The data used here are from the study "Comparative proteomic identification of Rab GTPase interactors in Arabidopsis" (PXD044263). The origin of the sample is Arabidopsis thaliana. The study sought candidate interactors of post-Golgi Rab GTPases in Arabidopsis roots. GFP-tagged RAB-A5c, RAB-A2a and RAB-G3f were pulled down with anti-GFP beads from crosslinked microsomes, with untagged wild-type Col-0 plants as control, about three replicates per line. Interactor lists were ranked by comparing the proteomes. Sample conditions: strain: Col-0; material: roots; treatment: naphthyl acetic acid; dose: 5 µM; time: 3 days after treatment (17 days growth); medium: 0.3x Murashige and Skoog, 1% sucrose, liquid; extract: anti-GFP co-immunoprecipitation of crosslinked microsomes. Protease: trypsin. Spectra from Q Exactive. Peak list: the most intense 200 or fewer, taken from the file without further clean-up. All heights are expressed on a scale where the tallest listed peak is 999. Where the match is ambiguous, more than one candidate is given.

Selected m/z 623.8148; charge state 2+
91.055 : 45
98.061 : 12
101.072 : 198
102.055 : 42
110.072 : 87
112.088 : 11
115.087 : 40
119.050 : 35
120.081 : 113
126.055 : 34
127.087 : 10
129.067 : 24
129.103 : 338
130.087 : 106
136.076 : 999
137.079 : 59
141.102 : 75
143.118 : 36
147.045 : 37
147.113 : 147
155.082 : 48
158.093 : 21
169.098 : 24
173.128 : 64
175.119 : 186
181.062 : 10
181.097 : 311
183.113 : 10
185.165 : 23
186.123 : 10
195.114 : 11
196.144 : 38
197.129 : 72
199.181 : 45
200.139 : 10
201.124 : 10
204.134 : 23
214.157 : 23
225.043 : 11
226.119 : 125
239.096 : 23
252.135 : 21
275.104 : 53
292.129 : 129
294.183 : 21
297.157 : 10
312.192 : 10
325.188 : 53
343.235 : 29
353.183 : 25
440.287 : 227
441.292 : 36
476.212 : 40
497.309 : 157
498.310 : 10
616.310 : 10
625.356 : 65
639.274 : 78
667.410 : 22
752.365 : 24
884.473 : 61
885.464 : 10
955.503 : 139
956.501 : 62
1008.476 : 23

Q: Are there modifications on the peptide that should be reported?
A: The answer is yes: carbamidomethylation on C5.

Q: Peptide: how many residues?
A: 12 residues in total.

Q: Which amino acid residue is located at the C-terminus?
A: K (lysine).

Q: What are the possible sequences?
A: YQAGC[Carbamidomethyl]GLGPPVK
Match confidence: 99%
Other candidates: none close

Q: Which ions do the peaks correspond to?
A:
  101.072 imm(Q)
  127.087 GP-CO internal
  129.067 AG internal
  129.103 y1-H2O
  130.087 y1-NH3
  136.076 imm(Y)
  137.079 imm(Y) M+1
  147.113 y1
  155.082 GP internal
  195.114 PP internal
  197.129 PV internal
  252.135 GPP internal
  275.104 b2-NH3
  292.129 b2
  294.183 PPV internal
  325.188 GLGP internal
  343.235 y3
  440.287 y4
  441.292 y4 M+1
  497.309 y5
  498.310 y5 M+1
  667.410 y7
  884.473 y9
  955.503 y10
  956.501 y10 M+1

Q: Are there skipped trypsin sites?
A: No missed sites.